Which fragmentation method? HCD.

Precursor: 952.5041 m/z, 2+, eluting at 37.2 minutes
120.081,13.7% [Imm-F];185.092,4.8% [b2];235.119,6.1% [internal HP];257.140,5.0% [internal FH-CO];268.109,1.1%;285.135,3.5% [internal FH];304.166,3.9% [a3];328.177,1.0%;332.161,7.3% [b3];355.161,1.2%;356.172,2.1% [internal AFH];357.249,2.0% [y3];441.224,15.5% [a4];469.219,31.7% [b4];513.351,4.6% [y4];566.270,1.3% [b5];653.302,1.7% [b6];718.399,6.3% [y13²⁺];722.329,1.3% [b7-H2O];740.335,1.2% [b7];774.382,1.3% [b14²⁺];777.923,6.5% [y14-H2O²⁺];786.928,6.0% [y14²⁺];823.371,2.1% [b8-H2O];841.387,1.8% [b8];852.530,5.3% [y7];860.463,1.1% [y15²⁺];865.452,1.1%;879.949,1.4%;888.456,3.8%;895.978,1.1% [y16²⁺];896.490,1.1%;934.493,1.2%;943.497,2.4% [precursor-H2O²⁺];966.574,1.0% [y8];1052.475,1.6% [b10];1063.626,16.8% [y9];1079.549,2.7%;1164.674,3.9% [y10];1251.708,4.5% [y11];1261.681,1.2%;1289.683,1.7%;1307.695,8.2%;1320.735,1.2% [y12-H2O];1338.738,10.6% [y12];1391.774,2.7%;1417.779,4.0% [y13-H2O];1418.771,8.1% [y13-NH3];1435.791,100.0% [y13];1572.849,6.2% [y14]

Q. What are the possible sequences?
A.
- [Acetyl]-AAFHPSSTPNPLERPIK | confident, 99%

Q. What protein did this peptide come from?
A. Rho GTPase-activating protein 25 (ARHGAP25, P42331), residues 33 to 49.

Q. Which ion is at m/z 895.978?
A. For m/z 895.978, the assignment is y16²⁺: the last 16 residues (AFHPSSTPNPLERPIK), charge 2+.

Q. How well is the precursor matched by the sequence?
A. The calculated m/z is 952.5049, so the error is -0.8 ppm.